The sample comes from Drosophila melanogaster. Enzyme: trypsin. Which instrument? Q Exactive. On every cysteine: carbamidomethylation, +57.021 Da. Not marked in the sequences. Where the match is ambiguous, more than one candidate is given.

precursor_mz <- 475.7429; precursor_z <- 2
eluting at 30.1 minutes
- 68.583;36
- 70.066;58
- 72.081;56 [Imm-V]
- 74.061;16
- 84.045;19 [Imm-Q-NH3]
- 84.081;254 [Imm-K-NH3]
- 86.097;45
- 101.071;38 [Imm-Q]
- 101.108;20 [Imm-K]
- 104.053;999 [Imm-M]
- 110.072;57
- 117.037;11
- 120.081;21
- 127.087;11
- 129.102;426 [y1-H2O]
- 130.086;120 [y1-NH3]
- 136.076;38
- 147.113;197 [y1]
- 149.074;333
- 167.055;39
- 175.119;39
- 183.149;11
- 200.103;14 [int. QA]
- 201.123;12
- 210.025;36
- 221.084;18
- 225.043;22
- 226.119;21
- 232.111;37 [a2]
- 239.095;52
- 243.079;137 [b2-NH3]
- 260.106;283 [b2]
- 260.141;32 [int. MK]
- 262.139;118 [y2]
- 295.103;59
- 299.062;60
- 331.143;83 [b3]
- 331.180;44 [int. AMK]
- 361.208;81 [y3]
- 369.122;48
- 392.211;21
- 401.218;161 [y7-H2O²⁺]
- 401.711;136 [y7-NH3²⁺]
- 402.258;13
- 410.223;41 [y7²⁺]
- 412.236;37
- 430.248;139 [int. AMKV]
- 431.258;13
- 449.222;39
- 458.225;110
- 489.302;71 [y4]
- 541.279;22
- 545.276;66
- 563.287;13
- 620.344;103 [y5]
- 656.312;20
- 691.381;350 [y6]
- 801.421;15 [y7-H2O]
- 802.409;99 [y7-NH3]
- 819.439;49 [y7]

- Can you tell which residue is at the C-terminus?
  That is lysine (K).

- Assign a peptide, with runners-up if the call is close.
  MQAMKVDK (secure)

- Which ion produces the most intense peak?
  Ion: Imm-M. m/z: 104.053. Corresponds to the immonium ion of methionine.

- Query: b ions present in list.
  b2 and b3.

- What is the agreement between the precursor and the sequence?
  m/z (calc) = 475.7435; error = -1.3 ppm.

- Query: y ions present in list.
  y1, y2, y3, y4, y5, y6 and y7.